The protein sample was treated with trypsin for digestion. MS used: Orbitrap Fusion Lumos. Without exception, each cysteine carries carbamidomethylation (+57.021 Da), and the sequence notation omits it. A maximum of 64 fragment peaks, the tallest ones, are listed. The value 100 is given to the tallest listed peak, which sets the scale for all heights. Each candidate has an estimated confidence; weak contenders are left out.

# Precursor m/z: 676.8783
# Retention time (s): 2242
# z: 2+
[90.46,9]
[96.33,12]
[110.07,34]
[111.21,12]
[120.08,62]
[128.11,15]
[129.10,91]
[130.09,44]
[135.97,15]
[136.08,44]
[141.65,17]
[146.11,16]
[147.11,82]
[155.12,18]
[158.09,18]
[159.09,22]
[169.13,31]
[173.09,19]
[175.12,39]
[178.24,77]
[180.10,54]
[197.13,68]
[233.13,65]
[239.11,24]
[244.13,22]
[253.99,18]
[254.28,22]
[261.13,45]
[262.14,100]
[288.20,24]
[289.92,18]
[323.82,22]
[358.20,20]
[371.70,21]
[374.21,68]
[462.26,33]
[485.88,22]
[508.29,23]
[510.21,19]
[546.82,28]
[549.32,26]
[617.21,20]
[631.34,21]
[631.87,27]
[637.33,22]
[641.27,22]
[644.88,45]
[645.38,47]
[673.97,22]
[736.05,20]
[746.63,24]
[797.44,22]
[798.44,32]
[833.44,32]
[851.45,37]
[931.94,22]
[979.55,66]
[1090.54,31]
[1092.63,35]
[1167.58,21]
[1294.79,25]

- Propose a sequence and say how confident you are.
  M[Oxidation]LIKEIFTVDK - 99%

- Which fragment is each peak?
  262.14,y2
129.10,y1-H2O
147.11,y1
374.21,b3
197.13,b2-CH4SO
979.55,y8
233.13,a2
120.08,Imm-F
645.38,prec-CH4SO++ M+1
644.88,prec-CH4SO++
261.13,b2
130.09,y1-NH3
851.45,y7
1092.63,y9
462.26,y4
833.44,y7-H2O
546.82,y9++
244.13,y2-H2O
631.34,b5

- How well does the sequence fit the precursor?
  Against the calculated m/z of 676.8783, the error is -0.1 ppm.

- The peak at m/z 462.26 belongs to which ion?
  What appears at m/z 462.26 is y4, namely the last 4 residues (TVDK), charge 1+.

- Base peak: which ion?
  The peak at m/z 262.14 is y2: the last 2 residues (DK), charge 1+.

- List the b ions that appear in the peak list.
  b2, b3 and b5.